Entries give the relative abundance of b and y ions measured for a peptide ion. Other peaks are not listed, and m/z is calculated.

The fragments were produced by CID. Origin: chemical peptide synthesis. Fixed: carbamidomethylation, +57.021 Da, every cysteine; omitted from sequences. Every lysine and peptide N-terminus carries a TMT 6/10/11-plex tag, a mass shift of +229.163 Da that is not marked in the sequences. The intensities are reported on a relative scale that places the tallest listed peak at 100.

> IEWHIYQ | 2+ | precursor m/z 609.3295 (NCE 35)
454.763,100.0 <b5++>
398.221,88.9 <b4++>
536.295,84.1 <b6++>
908.519,73.0 <b5>
795.435,42.8 <b4>
310.140,38.1 <y2>
472.297,19.0 <b2>
658.376,11.1 <b3>
746.362,9.5 <y5>
875.405,9.5 <y6>
560.283,7.9 <y4>
343.254,6.3 <b1>
423.224,6.3 <y3>
1071.583,6.3 <b6>
438.206,3.2 <y6++>
280.645,1.6 <y4++>

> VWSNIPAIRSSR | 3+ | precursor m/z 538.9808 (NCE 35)
716.393,100.0 <b4>
643.852,71.4 <y11++>
393.733,54.0 <y7++>
720.912,39.7 <b11++>
829.477,36.5 <b5>
786.458,33.3 <y7>
329.239,25.4 <b1>
515.318,15.9 <b2>
349.183,14.3 <y3>
602.350,14.3 <b3>
550.812,12.7 <y10++>
633.880,9.5 <b9++>
507.296,6.3 <y9++>
689.405,6.3 <y6>
175.119,4.8 <y1>
450.275,4.8 <y8++>
677.396,4.8 <b10++>
309.688,3.2 <y5++>
505.284,3.2 <y4>
618.368,3.2 <y5>
997.567,3.2 <b7>
262.151,1.6 <y2>
345.206,1.6 <y6++>

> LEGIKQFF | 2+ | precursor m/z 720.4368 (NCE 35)
637.897,100.0 <b7++>
564.363,79.0 <b6++>
968.577,71.0 <y6>
1097.619,48.0 <y7>
472.297,40.0 <b2>
500.334,33.0 <b5++>
798.471,33.0 <y4>
642.402,30.0 <b4>
343.254,21.0 <b1>
529.318,17.0 <b3>
911.555,8.0 <y5>
999.660,7.0 <b5>
313.155,3.0 <y2>
441.213,3.0 <y3>
456.281,2.0 <y5++>
1127.719,2.0 <b6>
484.792,1.0 <y6++>

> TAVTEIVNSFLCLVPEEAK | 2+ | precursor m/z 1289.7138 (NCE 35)
802.451,100.0 <y5>
1776.977,49.0 <b14>
943.566,23.0 <b7>
1174.634,17.0 <y8>
731.414,16.0 <b5>
901.519,16.0 <y6>
1144.641,16.0 <b9>
1404.794,16.0 <b11>
1635.861,16.0 <y12>
1057.609,15.0 <b8>
844.498,14.0 <b6>
1014.603,14.0 <y7>
1677.908,14.0 <b13>
1734.930,13.0 <y13>
1434.786,12.0 <y10>
447.313,10.0 <y2>
1124.608,8.0 <y18++>
1564.824,8.0 <b12>
1521.818,7.0 <y11>
501.323,6.0 <b3>
576.355,5.0 <y3>
1848.014,5.0 <y14>
376.276,4.0 <y1>
402.255,4.0 <b2>
602.371,3.0 <b4>
717.897,3.0 <y10++>
761.413,3.0 <y11++>
818.434,3.0 <y12++>
924.511,3.0 <y14++>
705.398,2.0 <y4>
1089.090,1.0 <y17++>

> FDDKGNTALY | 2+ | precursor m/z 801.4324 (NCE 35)
654.353,100.0 <b8++>
710.895,91.0 <b9++>
607.292,48.0 <b3>
995.572,38.0 <y7>
618.835,32.0 <b7++>
492.266,22.0 <b2>
1110.599,17.0 <y8>
568.311,16.0 <b6++>
1225.626,5.0 <y9>
377.239,4.0 <b1>
511.290,2.0 <b5++>
964.550,2.0 <b4>
1135.615,2.0 <b6>
1307.700,1.0 <b8>